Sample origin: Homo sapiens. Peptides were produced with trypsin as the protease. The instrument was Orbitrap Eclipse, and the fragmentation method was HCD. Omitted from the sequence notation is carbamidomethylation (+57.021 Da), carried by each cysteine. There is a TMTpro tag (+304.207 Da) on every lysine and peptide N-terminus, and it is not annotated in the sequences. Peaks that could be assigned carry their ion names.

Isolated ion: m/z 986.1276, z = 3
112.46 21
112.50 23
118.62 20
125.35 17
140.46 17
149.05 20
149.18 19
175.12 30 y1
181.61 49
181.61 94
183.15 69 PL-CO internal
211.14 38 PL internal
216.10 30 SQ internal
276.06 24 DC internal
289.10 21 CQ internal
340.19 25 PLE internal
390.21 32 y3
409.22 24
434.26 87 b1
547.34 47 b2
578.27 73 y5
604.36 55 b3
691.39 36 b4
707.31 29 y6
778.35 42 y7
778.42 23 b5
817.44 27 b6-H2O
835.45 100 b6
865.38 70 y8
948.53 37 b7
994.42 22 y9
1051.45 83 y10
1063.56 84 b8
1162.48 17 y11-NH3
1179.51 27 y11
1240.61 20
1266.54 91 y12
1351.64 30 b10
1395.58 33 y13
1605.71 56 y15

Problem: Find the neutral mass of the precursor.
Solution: 2955.361 Da [(m/z − 1.00728) × 3].

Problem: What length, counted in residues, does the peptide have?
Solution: Residue count: 25.

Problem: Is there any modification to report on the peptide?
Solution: None to report.

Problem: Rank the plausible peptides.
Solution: ELGSSGLDCQPLESQGESAEGMSQR, very high, 99%

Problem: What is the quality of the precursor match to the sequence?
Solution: The calculated value is m/z 986.1243, and the resulting error is +3.3 ppm.